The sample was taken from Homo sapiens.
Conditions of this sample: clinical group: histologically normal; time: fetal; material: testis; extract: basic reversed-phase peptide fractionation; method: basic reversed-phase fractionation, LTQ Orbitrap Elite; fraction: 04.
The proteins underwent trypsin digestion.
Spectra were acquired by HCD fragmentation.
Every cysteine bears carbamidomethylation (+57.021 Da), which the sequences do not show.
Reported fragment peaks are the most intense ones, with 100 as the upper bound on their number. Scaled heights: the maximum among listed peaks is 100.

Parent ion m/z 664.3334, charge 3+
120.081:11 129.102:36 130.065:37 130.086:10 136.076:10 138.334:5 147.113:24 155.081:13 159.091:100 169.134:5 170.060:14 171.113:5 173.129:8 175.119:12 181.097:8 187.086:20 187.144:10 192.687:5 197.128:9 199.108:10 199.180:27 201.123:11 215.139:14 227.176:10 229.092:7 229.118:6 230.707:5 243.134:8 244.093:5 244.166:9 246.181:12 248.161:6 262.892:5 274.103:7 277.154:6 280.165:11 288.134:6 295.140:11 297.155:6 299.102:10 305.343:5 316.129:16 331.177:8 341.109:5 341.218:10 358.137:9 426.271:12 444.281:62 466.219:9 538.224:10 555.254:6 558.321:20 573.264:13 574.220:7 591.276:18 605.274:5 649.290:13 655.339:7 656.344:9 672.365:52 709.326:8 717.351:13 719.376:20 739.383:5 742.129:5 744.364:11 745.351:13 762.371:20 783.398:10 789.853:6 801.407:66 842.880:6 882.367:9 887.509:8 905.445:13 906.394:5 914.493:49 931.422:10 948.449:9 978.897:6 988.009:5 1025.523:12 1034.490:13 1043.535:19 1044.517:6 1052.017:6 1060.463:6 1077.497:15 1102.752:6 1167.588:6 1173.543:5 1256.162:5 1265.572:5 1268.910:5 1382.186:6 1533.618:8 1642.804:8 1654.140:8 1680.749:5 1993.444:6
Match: [Carbamyl]-KGFSEGLWEIENNPTVK (0.99)
Modified residues: carbamylation on the N-terminus; Elemental formula: C89H135N23O29; Error: -0.6 ppm; Intensity explained: 57%; Source protein: Hepatoma-derived growth factor (HDGF, P51858); Species: Homo sapiens; Measured neutral mass: 1989.978 Da; Order not fixed by the main ion series: K1-G6, P14-T15
Annotation:
| m/z | ion |
|---|---|
| 147.113 | y1 +K |
| 246.181 | y2 +V |
| 444.281 | y4 +PT |
| 558.321 | y5 +N |
| 672.365 | y6 +N |
| 801.407 | y7 +E |
| 914.493 | y8 +I |
| 1043.535 | y9 +E |
| 649.290 | b6 |
| 762.371 | b7 +L |
| 948.449 | b8 +W |
| 1077.497 | b9 +E |
| 129.102 | y1-18 |
| 130.086 | y1-17 |
| 426.271 | y4-18 |
| 655.339 | y6-17 |
| 783.398 | y7-18 |
| 1025.523 | y9-18 |
| 744.364 | b7-18 |
| 745.351 | b7-17 |
| 931.422 | b8-17 |
| 466.219 | b8-17(2+) |
| 1060.463 | b9-17 |
| 1173.543 | b10-17 |
| 171.113 | internal GL |
| 173.129 | internal TV-28 |
| 181.097 | internal PT-18 |
| 199.108 | internal PT |
| 201.123 | internal TV |
| 215.139 | internal EI-28 |
| 229.092 | internal NN |
| 243.134 | internal EI |
| 244.093 | internal EN |
| 274.103 | internal SEG |
| 288.134 | internal WE-28 |
| 316.129 | internal WE |
| 358.137 | internal ENN |
| 120.081 | Imm-F |
| 159.091 | Imm-W |